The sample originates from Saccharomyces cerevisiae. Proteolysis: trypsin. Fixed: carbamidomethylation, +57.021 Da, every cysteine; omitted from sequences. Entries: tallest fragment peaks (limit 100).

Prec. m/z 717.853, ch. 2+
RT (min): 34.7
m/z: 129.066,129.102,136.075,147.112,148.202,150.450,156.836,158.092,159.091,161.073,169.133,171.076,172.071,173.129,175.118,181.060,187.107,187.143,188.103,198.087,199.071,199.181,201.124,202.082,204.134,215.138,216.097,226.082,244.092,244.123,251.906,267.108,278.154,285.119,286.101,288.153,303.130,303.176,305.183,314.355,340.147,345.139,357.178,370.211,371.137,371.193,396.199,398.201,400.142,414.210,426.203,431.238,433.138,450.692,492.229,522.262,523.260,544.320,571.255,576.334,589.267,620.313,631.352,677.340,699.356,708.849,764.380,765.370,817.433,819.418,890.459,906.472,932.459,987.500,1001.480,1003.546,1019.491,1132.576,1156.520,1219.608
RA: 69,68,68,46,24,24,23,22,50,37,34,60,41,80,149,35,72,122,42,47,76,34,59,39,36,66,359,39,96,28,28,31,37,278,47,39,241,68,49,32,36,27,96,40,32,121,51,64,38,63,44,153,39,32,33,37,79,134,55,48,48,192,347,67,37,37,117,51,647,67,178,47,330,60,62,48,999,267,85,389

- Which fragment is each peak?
  175.118 = y1; 303.176 = y2; 431.238 = y3; 544.320 = y4; 631.352 = y5; 817.433 = y6; 932.459 = y7; 1019.491 = y8; 1132.576 = y9; 1219.608 = y10; 216.097 = b2; 303.130 = b3; 158.092 = y1-NH3; 414.210 = y3-NH3; 1001.480 = y8-H2O; 198.087 = b2-H2O; 199.071 = b2-NH3; 285.119 = b3-H2O; 286.101 = b3-NH3; 398.201 = b4-H2O; 188.103 = a2; 708.849 = prec-H2O 2+; 173.129 = internal SL-CO; 201.124 = internal SL; 202.082 = internal NS; 288.153 = internal SLS; 370.211 = internal IQQ; 159.091 = imm(W)

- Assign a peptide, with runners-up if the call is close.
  {"TNSLSDWSIQQR": "99%"}

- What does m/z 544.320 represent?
  m/z 544.320: y4, the last 4 residues (IQQR), charge 1+.

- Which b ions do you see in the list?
  b2 and b3.

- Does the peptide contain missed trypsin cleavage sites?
  It has none.